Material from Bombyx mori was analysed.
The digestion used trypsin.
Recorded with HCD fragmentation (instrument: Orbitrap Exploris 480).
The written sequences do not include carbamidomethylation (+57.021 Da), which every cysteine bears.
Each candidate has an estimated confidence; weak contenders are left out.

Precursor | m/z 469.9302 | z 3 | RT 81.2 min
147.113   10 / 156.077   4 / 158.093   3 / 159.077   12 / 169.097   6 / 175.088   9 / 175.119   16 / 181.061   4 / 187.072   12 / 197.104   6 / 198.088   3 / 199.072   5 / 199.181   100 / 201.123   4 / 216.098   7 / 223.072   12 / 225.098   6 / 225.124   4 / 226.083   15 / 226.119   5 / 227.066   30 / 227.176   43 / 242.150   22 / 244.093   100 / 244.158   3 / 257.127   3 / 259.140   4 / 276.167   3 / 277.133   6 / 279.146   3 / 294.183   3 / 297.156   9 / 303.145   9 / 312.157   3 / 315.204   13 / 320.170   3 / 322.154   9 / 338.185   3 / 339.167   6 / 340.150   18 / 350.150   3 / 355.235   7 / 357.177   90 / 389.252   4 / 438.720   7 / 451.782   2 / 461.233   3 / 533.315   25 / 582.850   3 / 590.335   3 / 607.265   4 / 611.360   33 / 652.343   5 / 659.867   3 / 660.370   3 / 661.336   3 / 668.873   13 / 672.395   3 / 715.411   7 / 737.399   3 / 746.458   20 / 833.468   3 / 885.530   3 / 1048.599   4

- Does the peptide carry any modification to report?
  Nope.

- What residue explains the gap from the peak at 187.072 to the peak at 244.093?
  The interval measures 57.021 and matches glycine (G), residue mass 57.021.

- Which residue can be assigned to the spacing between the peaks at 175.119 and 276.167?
  Peak-to-peak difference 101.048; matches threonine (T), residue mass 101.048.

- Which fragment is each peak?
  175.119,y1 +R
276.167,y2 +T
389.252,y3 +L
746.458,y6 +PFL
451.782,y7^2 +R
533.315,y8^2 +Y
582.850,y9^2 +V
611.360,y10^2 +G
668.873,y11^2 +D
187.072,b2 +AD
244.093,b3 +G
158.093,y1-NH3
259.140,y2-NH3
885.530,y7-NH3
1048.599,y8-NH3
659.867,y11-H2O^2
226.083,b3-H2O
159.077,a2
216.098,a3
660.370,y11-H2O^2 isotope

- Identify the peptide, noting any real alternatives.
  ADGVYRPFLLTR, near certain

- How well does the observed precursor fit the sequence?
  Calculated m/z: 469.9296; error: +1.2 ppm.